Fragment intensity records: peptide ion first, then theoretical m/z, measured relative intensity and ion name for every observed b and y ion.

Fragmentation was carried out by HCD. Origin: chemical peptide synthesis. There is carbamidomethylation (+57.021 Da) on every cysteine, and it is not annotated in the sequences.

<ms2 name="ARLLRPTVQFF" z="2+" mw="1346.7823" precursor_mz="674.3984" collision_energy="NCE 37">
<mz>166.086 228.146 305.711 313.155 341.230 404.761 441.213 454.314 518.325 591.859 610.415 638.880 738.382 808.515 894.483 907.584 1007.567 1035.642 1120.651</mz>
<rel_int>100 44 13 78 12 18 4 40 76 18 19 16 19 18 15 21 34 7 99</rel_int>
<ion>"y1" "b2" "b5^2" "y2" "b3" "b7^2" "y3" "b4" "b9^2" "b10^2" "b5" "y10^2" "y6" "b7" "y7" "b8" "y8" "b9" "y9"</ion>
</ms2>

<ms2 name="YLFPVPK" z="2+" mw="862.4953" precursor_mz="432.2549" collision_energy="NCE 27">
<mz>147.113 220.647 244.166 277.155 294.181 343.234 424.223 440.287 521.276 587.355 620.344 700.439</mz>
<rel_int>6 3 100 44 10 5 2 25 2 67 1 10</rel_int>
<ion>"y1" "y4^2" "y2" "b2" "y5^2" "y3" "b3" "y4" "b4" "y5" "b5" "y6"</ion>
</ms2>

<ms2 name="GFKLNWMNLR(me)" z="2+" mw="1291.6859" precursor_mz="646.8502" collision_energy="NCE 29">
<mz>189.135 205.097 302.219 333.192 416.262 446.276 544.805 547.302 560.319 618.340 733.381 746.398 847.424 960.508 1088.603</mz>
<rel_int>10 2 7 8 12 33 61 24 11 18 40 4 100 95 9</rel_int>
<ion>"y1" "b2" "y2" "b3" "y3" "b4" "y8^2" "y4" "b5" "y9^2" "y5" "b6" "y6" "y7" "y8"</ion>
</ms2>